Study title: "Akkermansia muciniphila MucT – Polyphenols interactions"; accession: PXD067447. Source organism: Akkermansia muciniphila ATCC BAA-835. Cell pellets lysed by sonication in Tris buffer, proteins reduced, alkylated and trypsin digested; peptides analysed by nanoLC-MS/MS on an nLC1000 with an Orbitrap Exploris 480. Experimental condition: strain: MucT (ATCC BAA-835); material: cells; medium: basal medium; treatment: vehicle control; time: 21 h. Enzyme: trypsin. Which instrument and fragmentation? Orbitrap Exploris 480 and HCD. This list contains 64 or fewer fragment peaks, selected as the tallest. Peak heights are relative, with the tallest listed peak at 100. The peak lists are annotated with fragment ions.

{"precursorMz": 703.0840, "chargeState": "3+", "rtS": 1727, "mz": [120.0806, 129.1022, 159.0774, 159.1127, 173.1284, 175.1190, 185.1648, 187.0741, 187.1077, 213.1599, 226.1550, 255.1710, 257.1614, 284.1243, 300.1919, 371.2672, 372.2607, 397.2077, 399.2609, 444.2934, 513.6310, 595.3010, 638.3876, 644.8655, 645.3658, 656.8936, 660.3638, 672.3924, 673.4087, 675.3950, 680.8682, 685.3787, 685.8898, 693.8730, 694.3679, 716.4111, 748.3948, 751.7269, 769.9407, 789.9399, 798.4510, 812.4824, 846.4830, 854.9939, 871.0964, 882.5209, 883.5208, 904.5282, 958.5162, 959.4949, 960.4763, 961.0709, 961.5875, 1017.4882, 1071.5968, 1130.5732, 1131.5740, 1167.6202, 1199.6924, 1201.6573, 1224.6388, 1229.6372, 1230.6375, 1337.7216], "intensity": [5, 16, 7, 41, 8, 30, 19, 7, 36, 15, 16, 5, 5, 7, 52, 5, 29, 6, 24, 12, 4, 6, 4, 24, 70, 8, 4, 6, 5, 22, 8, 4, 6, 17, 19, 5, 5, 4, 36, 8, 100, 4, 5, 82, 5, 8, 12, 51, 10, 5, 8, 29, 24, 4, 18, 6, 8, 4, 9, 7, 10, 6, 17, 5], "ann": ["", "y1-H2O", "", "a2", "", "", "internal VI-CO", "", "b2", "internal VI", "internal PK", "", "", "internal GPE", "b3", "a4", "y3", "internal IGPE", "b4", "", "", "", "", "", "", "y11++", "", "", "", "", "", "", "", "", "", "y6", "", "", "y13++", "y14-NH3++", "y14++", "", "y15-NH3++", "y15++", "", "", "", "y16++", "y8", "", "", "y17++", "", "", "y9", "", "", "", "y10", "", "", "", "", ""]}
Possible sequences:
  SVIVIGPELKLNQC(pam)GLPKK (70%)
Measured neutral mass: 2106.230 Da